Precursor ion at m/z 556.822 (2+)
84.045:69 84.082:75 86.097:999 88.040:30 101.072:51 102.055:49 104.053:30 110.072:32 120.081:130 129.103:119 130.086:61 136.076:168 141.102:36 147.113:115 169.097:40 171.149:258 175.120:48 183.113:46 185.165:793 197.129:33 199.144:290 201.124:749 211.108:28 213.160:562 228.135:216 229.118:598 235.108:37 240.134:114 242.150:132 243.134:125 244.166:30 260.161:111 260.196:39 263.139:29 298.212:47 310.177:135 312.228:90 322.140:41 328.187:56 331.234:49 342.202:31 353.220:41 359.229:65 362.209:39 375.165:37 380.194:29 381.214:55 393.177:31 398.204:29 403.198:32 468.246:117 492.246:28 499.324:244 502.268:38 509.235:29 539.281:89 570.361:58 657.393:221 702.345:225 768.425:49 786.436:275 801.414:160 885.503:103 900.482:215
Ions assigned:
imm(K-17): 84.082
imm(L/I): 86.097
y1-18: 129.103
y1-17: 130.086
imm(Y): 136.076
y1: 147.113
internal VV-28: 171.149
a2: 185.165
internal VV: 199.144
b2: 213.160
internal YA: 235.108
internal VY: 263.139
internal VVV: 298.212
y2: 310.177
b3: 312.228
internal YAS: 322.140
internal VVY: 362.209
y3: 381.214
internal YASA: 393.177
y4: 468.246
y5: 539.281
y6: 702.345
y7: 801.414
y8: 900.482
Sequence: LVVVYASAYK (prob. 99%)
Modifications: none
Chemical formula: C54H85N11O14
Share of listed intensity explained: 53%
Observed mass: 1111.629 Da

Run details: Proteins were cut into peptides with trypsin. Method used for fragmentation: HCD.